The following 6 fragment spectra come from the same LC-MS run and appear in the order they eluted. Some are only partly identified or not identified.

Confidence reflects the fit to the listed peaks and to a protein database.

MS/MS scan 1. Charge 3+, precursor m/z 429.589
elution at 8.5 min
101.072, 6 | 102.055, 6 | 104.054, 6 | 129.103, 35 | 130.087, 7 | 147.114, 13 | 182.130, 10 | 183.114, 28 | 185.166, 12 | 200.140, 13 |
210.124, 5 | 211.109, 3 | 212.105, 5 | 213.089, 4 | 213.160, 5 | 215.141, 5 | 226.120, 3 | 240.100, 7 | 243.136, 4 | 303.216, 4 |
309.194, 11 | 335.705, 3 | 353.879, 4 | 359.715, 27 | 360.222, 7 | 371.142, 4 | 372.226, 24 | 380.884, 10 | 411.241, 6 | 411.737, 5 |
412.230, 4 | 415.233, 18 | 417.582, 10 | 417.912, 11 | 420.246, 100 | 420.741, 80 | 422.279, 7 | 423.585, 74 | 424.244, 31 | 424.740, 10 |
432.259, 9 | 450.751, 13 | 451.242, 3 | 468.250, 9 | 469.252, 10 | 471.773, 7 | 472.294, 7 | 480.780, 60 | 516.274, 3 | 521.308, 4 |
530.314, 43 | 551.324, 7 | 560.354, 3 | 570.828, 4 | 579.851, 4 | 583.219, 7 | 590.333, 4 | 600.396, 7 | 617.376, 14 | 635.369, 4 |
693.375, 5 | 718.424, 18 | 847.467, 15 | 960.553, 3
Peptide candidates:
  QVVLETGKERK (high, 99%)
Labelled peaks: 101.072 is a1 | 102.055 is E immonium | 129.103 is y1-H2O | 130.087 is y1-NH3 | 147.114 is y1 | 185.166 is int. VL-CO | 200.140 is a2 | 210.124 is b2-H2O | 211.109 is b2-NH3 | 213.160 is int. VL | 215.141 is int. LE-CO | 243.136 is int. LE | 303.216 is y2 | 309.194 is y5(2+) | 353.879 is y9(3+) | 359.715 is y6(2+) | 415.233 is y3-NH3 | 422.279 is b4-H2O | 423.585 is precursor-H2O(3+) | 432.259 is y3 | 471.773 is y8-H2O(2+) | 480.780 is y8(2+) | 521.308 is y9-H2O(2+) | 530.314 is y9(2+) | 551.324 is b5-H2O | 560.354 is y4 | 570.828 is b10(2+) | 579.851 is y10(2+) | 617.376 is y5 | 718.424 is y6 | 847.467 is y7 | 960.553 is y8

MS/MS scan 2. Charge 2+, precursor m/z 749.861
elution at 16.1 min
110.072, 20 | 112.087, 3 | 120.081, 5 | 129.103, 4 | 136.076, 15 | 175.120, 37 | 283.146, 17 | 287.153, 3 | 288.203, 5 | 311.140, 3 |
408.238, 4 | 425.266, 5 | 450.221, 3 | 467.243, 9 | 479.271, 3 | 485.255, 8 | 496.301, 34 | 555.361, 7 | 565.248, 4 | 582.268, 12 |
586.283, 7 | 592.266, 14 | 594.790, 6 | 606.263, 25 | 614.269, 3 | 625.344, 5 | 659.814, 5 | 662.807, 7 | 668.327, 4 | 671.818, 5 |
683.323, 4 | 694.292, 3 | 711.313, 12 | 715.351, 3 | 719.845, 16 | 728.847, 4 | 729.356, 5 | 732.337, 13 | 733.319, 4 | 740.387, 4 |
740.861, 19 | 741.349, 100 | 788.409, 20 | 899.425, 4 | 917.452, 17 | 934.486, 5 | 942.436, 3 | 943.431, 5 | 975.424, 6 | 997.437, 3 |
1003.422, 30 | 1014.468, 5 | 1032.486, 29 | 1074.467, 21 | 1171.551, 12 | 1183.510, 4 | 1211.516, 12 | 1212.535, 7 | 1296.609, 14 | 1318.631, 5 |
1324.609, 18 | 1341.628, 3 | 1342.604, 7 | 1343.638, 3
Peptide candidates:
  YFRDEYEAHIR (high, 99%)
Labelled peaks: 110.072 is H immonium | 112.087 is R-NH3 immonium | 120.081 is F immonium | 136.076 is Y immonium | 175.120 is y1 | 283.146 is a2 | 288.203 is y2 | 311.140 is b2 | 408.238 is y3-NH3 | 425.266 is y3 | 450.221 is b3-NH3 | 467.243 is b3 | 479.271 is y4-NH3 | 496.301 is y4 | 565.248 is b4-NH3 | 582.268 is b4 | 586.283 is y9-NH3(2+) | 594.790 is y9(2+) | 606.263 is b9(2+) | 625.344 is y5 | 659.814 is y10-NH3(2+) | 662.807 is b10(2+) | 668.327 is y10(2+) | 694.292 is b5-NH3 | 711.313 is b5 | 740.861 is precursor-H2O(2+) | 741.349 is precursor-NH3(2+) | 788.409 is y6 | 917.452 is y7 | 975.424 is a7 | 1003.422 is b7 | 1014.468 is y8-H2O | 1032.486 is y8 | 1074.467 is b8 | 1171.551 is y9-NH3 | 1211.516 is b9 | 1296.609 is a10 | 1318.631 is y10-NH3 | 1324.609 is b10

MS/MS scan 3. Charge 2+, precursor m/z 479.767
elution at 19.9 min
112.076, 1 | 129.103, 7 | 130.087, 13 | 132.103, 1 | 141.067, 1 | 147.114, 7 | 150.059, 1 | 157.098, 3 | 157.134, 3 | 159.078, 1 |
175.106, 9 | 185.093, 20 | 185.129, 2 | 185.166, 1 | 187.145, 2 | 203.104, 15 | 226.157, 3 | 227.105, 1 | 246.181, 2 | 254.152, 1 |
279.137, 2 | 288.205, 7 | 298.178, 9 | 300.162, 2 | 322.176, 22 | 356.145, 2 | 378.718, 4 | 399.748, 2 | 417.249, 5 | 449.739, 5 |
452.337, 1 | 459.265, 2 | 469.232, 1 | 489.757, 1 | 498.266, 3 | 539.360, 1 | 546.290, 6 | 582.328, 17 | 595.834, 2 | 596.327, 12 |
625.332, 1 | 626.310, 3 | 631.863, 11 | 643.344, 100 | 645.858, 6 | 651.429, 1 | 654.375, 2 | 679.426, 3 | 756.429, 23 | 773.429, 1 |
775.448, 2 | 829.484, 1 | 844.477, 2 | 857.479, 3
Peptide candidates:
  TTLPEELR (medium, 70%)
  TTLPEEIR (very low, 30%)
Mass alone cannot separate the I and L versions.
Labelled peaks under the best match: 175.106 is a2 | 185.093 is b2-H2O | 203.104 is b2 | 227.105 is int. PE | 288.205 is y2 | 298.178 is b3-H2O | 322.176 is y5(2+) | 356.145 is int. PEE | 378.718 is y6(2+) | 417.249 is y3 | 469.232 is int. LPEE | 546.290 is y4 | 625.332 is y5-H2O | 643.344 is y5 | 756.429 is y6 | 857.479 is y7

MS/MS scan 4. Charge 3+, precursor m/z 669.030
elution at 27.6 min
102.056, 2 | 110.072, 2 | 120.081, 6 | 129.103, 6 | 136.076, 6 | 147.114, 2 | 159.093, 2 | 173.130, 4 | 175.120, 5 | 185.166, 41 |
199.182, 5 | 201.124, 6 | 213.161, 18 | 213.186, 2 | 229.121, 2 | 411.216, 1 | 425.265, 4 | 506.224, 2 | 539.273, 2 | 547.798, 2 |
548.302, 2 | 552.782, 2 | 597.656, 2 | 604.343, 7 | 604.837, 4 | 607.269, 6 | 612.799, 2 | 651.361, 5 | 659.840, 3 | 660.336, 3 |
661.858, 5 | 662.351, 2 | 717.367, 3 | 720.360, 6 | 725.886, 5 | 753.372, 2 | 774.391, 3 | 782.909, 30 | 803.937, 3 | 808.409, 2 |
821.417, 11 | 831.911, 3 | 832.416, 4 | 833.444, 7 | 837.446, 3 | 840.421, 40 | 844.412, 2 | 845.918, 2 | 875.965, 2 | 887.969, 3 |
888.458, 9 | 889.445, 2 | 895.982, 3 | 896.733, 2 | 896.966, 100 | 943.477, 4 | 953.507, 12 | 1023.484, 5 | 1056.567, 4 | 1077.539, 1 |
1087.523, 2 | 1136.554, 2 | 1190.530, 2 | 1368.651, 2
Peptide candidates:
  VILDNQDITRWPEHIR (high, 99%)
Labelled peaks: 102.056 is E immonium | 110.072 is H immonium | 159.093 is W immonium | 175.120 is y1 | 185.166 is a2 | 201.124 is int. LD-CO | 213.161 is b2 | 229.121 is int. LD | 425.265 is y3 | 547.798 is y8(2+) | 548.302 is y8(2+) 13C | 604.343 is y9(2+) | 651.361 is y5 | 661.858 is y10(2+) | 717.367 is y11-NH3(2+) | 725.886 is y11(2+) | 774.391 is y12-NH3(2+) | 782.909 is y12(2+) | 831.911 is y13-NH3(2+) | 832.416 is y13-NH3(2+) 13C | 837.446 is y6 | 840.421 is y13(2+) | 888.458 is y14-NH3(2+) | 896.966 is y14(2+) | 953.507 is y15(2+)

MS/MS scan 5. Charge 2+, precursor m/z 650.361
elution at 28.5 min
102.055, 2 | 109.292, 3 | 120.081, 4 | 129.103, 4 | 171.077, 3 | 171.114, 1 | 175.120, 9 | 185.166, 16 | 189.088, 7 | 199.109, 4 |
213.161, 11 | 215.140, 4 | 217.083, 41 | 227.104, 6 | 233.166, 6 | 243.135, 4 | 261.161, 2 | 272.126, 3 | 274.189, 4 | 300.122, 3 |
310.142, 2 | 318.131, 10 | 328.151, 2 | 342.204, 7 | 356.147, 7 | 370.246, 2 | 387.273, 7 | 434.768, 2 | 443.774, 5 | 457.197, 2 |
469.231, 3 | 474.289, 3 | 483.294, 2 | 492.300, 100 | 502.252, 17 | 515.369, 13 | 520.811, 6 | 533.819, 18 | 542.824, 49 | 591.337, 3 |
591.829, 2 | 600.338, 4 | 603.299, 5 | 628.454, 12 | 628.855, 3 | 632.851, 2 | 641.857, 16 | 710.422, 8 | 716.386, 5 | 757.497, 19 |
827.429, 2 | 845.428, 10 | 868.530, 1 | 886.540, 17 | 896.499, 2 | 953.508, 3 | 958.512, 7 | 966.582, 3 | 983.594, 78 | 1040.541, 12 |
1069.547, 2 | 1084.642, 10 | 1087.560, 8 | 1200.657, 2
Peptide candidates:
  VLEIELTPEEK (fairly high, 90%)
Labelled peaks: 102.055 is E immonium | 129.103 is y1-H2O | 185.166 is a2 | 213.161 is b2 | 342.204 is b3 | 502.252 is y4 | 603.299 is y5 | 716.386 is y6 | 845.428 is y7 | 958.512 is y8 | 1069.547 is y9-H2O | 1087.560 is y9

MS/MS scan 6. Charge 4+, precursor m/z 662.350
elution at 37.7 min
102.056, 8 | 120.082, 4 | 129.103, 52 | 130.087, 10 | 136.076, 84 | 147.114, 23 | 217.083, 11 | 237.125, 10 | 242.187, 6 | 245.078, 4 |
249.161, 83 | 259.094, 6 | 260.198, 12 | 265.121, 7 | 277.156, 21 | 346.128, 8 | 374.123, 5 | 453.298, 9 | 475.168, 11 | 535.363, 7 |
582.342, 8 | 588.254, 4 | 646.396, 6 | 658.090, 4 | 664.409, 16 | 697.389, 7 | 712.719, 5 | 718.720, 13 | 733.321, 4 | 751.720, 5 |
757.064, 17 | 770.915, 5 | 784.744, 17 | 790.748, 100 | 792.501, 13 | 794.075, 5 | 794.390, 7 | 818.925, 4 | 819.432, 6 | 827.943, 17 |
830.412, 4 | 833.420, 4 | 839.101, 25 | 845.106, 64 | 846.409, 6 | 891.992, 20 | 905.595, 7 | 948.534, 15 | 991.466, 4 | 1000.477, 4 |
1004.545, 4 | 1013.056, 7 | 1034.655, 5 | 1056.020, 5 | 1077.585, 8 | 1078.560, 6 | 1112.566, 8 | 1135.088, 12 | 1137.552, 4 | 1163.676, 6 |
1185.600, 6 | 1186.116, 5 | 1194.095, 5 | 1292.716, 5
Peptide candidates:
  IYTDEELKNFTEEELKEFKIK (high, 99%)
Labelled peaks: 102.056 is E immonium | 120.082 is F immonium | 129.103 is y1-H2O | 130.087 is y1-NH3 | 136.076 is Y immonium | 147.114 is y1 | 217.083 is int. TD | 237.125 is int. YT-CO | 242.187 is y2-H2O | 245.078 is int. DE | 249.161 is a2 | 259.094 is int. EE | 260.198 is y2 | 265.121 is int. YT | 277.156 is b2 | 346.128 is int. TDE | 374.123 is int. DEE | 453.298 is y7(2+) | 475.168 is int. TDEE | 535.363 is y4 | 582.342 is y9(2+) | 646.396 is y5-H2O | 658.090 is precursor-NH3(4+) | 664.409 is y5 | 697.389 is y11(2+) | 718.720 is y17(3+) | 757.064 is y18(3+) | 770.915 is y12(2+) | 790.748 is y19(3+) | 792.501 is y6 | 819.432 is y13-NH3(2+) | 827.943 is y13(2+) | 845.106 is y20(3+) | 891.992 is y14(2+) | 905.595 is y7 | 948.534 is y15(2+) | 1004.545 is y16-NH3(2+) | 1013.056 is y16(2+) | 1077.585 is y17(2+) | 1135.088 is y18(2+) | 1163.676 is y9 | 1194.095 is b19(2+) | 1292.716 is y10

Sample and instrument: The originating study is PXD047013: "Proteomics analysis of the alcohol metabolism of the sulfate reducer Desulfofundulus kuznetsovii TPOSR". The sample is from Desulfofundulus sp. TPOSR. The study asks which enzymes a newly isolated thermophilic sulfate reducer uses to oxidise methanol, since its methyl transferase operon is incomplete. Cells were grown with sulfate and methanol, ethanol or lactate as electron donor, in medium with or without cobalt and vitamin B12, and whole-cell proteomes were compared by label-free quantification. Experimental condition: strain: TPOSR (DSM 110707); genome: GCF_011393055.1; material: cells; treatment: methanol (20 mM) as electron donor; time: mid-exponential phase. The enzyme used for digestion was trypsin. Spectra were acquired by HCD fragmentation; the instrument was Orbitrap Exploris 480.